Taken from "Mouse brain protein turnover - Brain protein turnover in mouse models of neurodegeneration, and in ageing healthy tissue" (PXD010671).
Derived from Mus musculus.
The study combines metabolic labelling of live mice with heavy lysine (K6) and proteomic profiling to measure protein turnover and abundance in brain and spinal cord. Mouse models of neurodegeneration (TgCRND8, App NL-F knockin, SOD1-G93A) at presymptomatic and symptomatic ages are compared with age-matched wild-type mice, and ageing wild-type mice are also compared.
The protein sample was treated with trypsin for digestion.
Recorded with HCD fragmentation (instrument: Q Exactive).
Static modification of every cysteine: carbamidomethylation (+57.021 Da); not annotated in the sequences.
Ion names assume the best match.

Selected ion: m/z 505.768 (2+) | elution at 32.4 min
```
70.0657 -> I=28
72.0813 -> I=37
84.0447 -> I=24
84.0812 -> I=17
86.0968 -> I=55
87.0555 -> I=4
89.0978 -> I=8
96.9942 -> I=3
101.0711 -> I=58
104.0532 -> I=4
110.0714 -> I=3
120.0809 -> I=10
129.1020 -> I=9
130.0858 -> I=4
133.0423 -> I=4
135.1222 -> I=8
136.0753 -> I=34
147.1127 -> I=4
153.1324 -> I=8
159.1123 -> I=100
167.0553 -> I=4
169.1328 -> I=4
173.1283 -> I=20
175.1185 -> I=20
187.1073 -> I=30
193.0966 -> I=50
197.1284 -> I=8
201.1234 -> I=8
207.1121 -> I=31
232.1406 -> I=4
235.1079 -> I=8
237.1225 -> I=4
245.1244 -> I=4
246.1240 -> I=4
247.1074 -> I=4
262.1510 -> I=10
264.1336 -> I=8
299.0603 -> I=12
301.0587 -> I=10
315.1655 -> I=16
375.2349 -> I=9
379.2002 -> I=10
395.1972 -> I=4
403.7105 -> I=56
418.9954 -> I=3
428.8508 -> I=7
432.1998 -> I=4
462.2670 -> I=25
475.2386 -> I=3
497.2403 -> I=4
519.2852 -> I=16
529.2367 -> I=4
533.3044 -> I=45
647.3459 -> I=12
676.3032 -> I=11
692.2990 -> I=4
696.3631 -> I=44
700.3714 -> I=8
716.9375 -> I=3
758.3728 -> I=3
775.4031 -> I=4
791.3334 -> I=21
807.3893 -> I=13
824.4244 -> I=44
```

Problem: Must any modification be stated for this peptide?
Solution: The answer is no.

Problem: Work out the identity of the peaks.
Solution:
159.11  a2
101.07  immonium Q
403.71  y7-18^2
86.10  immonium L/I
533.30  y5
824.42  y7
696.36  y6
72.08  immonium V
136.08  immonium Y
207.11  int(YA-28)
187.11  b2
462.27  y4
84.04  immonium Q-17
175.12  y1
173.13  int(SL-28)
315.17  b3
807.39  y7-17
262.15  y2
375.23  y3
235.11  int(YA)
201.12  int(SL)
245.12  y2-17

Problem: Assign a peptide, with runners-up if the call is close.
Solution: SVQYASLSR
Assignment confidence: confident, 99%

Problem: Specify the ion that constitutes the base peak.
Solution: The ion at m/z 159.1123 is a2, corresponding to the first 2 residues (SV), charge 1+, minus CO.

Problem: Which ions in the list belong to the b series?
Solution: b2 and b3.

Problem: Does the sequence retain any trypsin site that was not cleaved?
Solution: The peptide contains none.